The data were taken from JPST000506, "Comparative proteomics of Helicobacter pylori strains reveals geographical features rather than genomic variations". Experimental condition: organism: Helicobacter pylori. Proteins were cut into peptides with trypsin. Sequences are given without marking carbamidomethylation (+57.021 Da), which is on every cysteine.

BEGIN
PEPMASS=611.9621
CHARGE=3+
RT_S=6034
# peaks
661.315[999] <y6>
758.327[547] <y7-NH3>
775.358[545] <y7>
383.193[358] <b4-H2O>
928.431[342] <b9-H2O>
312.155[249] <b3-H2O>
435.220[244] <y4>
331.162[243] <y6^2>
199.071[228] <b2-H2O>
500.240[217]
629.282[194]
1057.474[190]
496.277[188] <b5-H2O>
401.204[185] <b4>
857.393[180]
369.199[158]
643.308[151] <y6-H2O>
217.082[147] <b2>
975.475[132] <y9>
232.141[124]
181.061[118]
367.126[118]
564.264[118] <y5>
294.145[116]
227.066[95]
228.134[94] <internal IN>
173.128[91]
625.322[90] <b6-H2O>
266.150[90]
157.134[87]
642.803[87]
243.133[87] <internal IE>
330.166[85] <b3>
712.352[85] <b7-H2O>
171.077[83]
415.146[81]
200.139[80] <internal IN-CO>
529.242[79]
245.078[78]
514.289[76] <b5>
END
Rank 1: ESIAIESESINPESSNK, very high, 99%
Mods: none | Theoretical neutral mass: 1832.8640 Da | Mass error: +0.3 ppm | Cleavages seen: 9 of 16 | Measured neutral mass: 1832.864 Da | Order not shown by the fragments: E1-S2, E6-E8, S9-I10, S14-K17
Looks chimeric with: EDASM[Oxidation]NLEAVEEMHGR (3+), giving y2 232.14, b2 245.08, y3 369.20, y4 500.24, y5 629.28, y7 857.39, y9 1057.47